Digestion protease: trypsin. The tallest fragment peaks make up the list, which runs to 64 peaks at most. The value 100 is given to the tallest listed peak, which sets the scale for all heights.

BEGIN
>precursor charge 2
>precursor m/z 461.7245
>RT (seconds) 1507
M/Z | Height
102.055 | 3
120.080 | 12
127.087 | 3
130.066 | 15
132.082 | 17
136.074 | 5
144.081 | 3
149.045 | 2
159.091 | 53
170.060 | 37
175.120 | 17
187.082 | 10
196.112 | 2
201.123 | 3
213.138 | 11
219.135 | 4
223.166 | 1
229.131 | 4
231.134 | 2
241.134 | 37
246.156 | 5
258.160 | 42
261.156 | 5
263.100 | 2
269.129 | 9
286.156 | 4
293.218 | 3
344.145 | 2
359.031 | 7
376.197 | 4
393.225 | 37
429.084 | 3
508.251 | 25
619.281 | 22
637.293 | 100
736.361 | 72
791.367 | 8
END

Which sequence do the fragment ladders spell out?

Precursor (2+) at m/z 461.7245: neutral mass 921.434 Da.

y-ion ladder, read starting at the C-terminus, from H2O plus a proton (19.018):
y1 175.120: +156.102 = R
y2 246.156: +71.036 = A
y3 393.225: +147.069 = F
y4 508.251: +115.026 = D
y5 637.293: +129.042 = E
y6 736.361: +99.068 = V
From the end of the y ladder to the whole peptide (MH+): 186.08 = W

This spectrum was matched to WVEDFAR, which has a computed mass of 921.434 Da.

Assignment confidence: 0.99
Peaks accounted for:
175.120 → y1
246.156 → y2
393.225 → y3
508.251 → y4
637.293 → y5
736.361 → y6
286.156 → b2
229.131 → y2-NH3
376.197 → y3-NH3
619.281 → y5-H2O
258.160 → a2
263.100 → internal DF
344.145 → internal VED
102.055 → immonium E
120.080 → immonium F
159.091 → immonium W